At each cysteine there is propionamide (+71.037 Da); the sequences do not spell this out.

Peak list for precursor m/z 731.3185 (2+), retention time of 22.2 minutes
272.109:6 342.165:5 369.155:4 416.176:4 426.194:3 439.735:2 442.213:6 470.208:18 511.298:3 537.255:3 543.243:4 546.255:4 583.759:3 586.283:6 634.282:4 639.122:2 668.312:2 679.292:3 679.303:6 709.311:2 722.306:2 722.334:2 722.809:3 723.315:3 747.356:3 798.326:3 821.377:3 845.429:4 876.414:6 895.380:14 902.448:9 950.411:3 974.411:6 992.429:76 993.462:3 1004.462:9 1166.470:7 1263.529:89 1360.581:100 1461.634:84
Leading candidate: TPPCPPSCSCTR (0.99)
PTMs: only the fixed ones | Formula: C58H96N18O20S3 | Matched intensity: 79% | Cleavages seen: 6 of 11 | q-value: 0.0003 | From protein: Leucine-rich repeat LGI family member 3 (LGI3, Q8N145) | Residues whose order the peaks leave open: S7-R12
Explained peaks:
ion	m/z
y6	798.326
y7	895.380
y8	992.429
y9	1166.470
y10	1263.529
y11	1360.581
b4	470.208
y8-H2O	974.411
a4	442.213
precursor-H2O++	722.306
precursor-NH3++	722.809
precursor	1461.634
precursor-NH3++ iso1	723.315

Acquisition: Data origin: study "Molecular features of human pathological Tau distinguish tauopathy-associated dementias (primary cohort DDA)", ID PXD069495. Species of origin: Homo sapiens. Sample conditions: material: cerebral cortex; clinical group: Alzheimer disease; extract: sarkosyl-insoluble fraction. The peptides result from digestion with trypsin. Instrument of acquisition: timsTOF Pro.